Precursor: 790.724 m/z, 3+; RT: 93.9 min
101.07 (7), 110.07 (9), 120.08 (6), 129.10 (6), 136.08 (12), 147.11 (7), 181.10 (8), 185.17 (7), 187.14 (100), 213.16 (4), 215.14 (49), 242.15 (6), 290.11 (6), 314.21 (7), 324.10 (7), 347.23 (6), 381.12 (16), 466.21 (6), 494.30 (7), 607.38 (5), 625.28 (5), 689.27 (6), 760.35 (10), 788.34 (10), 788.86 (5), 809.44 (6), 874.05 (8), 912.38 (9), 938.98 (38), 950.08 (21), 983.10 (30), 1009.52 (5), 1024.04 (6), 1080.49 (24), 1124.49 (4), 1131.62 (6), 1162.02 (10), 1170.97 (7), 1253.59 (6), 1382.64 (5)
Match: YC[Carbamidomethyl]GLPGEYWLGNDKISQLTR
How sure: 60%
Measured neutral mass: 2369.150 Da
Peak identities:
- 938.98: y16++
- 381.12: b3
- 136.08: immonium Y
- 324.10: b2
- 101.07: immonium Q
- 1131.62: y10
- 1024.04: y18++
Likely interfering peptide: TLVLDC[Carbamidomethyl]HYPEDEIGHEDEAESDIFSIK, charge 4, m/z 791.11; its peaks: y1 147.11, b2 215.14, b3 314.21, y3 347.23, y4 494.30, y5 607.38, y7 809.44, y9 1009.52, y11 1253.59, y12 1382.64

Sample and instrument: Sample organism: Mus musculus. Sample conditions: genotype: wild type; health: healthy. Proteins were cut into peptides with trypsin. Acquisition details: instrument Q Exactive HF-X, fragmentation HCD.